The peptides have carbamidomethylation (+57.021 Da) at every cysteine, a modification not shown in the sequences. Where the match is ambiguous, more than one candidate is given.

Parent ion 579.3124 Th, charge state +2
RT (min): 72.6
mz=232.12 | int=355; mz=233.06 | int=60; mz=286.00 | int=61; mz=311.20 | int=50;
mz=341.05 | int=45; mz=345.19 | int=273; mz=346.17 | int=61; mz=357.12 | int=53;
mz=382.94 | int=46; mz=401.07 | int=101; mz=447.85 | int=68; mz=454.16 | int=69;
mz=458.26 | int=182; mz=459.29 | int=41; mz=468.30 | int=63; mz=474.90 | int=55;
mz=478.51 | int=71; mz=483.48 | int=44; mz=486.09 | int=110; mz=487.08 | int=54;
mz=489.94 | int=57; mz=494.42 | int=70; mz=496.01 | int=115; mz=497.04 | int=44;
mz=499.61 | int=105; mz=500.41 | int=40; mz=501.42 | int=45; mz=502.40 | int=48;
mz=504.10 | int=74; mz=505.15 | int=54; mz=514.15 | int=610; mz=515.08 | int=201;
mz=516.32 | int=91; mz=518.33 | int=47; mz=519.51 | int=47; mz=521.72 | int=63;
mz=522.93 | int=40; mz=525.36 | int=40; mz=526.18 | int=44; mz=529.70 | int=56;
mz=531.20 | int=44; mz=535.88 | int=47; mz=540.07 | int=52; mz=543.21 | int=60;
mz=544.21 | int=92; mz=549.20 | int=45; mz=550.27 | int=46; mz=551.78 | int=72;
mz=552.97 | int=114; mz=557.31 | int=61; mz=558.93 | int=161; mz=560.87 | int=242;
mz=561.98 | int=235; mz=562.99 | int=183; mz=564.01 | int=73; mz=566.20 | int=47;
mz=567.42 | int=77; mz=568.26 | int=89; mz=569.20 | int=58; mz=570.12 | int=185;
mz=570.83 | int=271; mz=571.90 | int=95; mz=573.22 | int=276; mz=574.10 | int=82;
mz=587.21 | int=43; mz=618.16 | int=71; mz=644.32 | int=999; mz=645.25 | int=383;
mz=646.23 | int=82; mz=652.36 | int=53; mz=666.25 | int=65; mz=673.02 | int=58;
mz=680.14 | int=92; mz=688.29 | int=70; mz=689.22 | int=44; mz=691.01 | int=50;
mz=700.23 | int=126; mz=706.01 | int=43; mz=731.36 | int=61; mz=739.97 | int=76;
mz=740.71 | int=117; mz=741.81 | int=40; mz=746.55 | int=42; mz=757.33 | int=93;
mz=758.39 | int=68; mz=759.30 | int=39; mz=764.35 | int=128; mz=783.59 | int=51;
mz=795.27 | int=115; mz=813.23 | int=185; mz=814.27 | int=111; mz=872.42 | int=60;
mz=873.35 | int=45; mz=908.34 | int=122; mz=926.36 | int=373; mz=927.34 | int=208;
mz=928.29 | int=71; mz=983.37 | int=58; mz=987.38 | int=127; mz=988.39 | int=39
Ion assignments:
* 232.12 = y(2)
* 345.19 = y(3)
* 458.26 = y(4)
* 573.22 = y(5)
* 644.32 = y(6)
* 757.33 = y(7)
* 872.42 = y(8)
* 987.38 = y(9)
* 286.00 = b(3)
* 401.07 = b(4)
* 514.15 = b(5)
* 700.23 = b(7)
* 813.23 = b(8)
* 926.36 = b(9)
* 983.37 = b(10)
* 795.27 = b(8)-18
* 908.34 = b(9)-18
* 570.12 = precursor-18^2
* 459.29 = y(4) isotope
* 515.08 = b(5) isotope
* 574.10 = y(5) isotope
* 645.25 = y(6) isotope
* 814.27 = b(8) isotope
* 927.34 = b(9) isotope
* 988.39 = y(9) isotope
Sequence: GLDDIADLLGR (high, 99%)
Chemical formula: C49H84N14O18 | Calculated mass: 1156.6088 Da | Precursor error: +1.2 ppm | Intensity explained: 49% | Cleavages seen: 9 of 10 | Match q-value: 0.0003 | Stretches of unproven order: G1-L2

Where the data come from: The peptides come from proteins digested with trypsin. Dissociation method: CID. Low-resolution MS/MS; allow 0.5 m/z on fragment masses.